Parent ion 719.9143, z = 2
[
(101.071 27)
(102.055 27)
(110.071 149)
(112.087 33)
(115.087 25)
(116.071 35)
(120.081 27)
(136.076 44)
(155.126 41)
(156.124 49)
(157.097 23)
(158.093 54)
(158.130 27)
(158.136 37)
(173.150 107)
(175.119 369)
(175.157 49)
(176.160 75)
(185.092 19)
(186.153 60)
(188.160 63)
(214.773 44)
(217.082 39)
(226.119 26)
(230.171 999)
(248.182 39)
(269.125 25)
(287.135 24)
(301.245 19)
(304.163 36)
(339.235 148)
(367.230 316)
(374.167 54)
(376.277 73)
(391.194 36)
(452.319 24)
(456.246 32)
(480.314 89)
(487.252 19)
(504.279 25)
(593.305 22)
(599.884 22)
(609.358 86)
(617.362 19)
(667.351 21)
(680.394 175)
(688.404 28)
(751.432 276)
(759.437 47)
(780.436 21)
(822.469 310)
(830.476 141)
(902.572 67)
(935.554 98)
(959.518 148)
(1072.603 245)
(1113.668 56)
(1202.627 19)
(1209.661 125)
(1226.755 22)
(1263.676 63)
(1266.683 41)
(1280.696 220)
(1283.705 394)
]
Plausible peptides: {"[+229.1629]-HLEAAALLSER": 0.99}
Calculated monoisotopic mass: 1437.8143 Da
Mass error: -0.2 ppm
Source protein: tRNA (adenine(58)-N(1))-methyltransferase non-catalytic subunit TRM6 (TRMT6, Q9UJA5)
Species: Homo sapiens
Neutral mass: 1437.814 Da
Stretches of unproven order: none
Peak identities: y(1) 175.119 | y(2) 304.163 | y(3) 391.194 | y(4) 504.279 | y(5) 617.362 | y(6) 688.404 | y(7) 759.437 | y(8) 830.476 | y(9) 959.518 | y(10) 1072.603 | b(1) 367.230 | b(2) 480.314 | b(3) 609.358 | b(4) 680.394 | b(5) 751.432 | b(6) 822.469 | b(7) 935.554 | y(1)-NH3 158.093 | y(2)-NH3 287.135 | y(3)-NH3 374.167 | y(4)-NH3 487.252 | a(1) 339.235 | a(2) 452.319 | internal SE 217.082 | immonium E 102.055 | immonium H 110.071 | immonium R-NH3 112.087 | intact tag 230.171

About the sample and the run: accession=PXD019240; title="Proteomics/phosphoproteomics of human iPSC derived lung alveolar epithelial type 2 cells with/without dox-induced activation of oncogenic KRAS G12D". The material is from Homo sapiens. Sample details: strain: iPSC line with NKX2-1 GFP and SFTPC tdTomato reporters; material: iPSC-derived alveolar epithelial type 2 cells; genotype: doxycycline-inducible KRAS G12D in AAVS1; extract: whole proteome; tmt mix: doxycycline vs vehicle. Protease: trypsin. Mass spectrometer: Q Exactive HF-X. Charge deconvolution was applied to those fragments whose charge was readable.